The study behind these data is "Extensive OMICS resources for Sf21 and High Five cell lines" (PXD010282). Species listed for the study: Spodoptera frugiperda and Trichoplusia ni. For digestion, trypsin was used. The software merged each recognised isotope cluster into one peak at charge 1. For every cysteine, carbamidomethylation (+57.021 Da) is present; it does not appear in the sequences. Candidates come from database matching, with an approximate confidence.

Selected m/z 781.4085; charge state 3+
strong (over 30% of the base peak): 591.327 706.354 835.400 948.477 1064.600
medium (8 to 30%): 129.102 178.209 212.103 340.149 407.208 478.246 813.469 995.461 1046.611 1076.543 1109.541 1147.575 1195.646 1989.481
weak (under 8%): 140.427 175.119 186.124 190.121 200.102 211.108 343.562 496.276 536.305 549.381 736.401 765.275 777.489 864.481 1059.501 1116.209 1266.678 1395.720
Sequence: KLPPLLDEASMAQLEDIATMR
Confidence: almost certain, 99%
Mods: none | Molecular formula: C101H172N26O33S2 | Calculated mass: 2341.2022 Da | Mass error: +0.6 ppm | Share of listed intensity explained: 68% | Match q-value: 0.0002 | Neutral mass: 2341.204 Da
Fragment matches: 835.400 y7; 948.477 y8; 706.354 y6; 591.327 y5; 1064.600 b10; 1147.575 y10; 1076.543 y9; 478.246 y4; 1195.646 b11; 407.208 y3; 536.305 int. PPLLD; 777.489 b7; 1266.678 b12; 549.381 b5; 200.102 int. AQ; 175.119 y1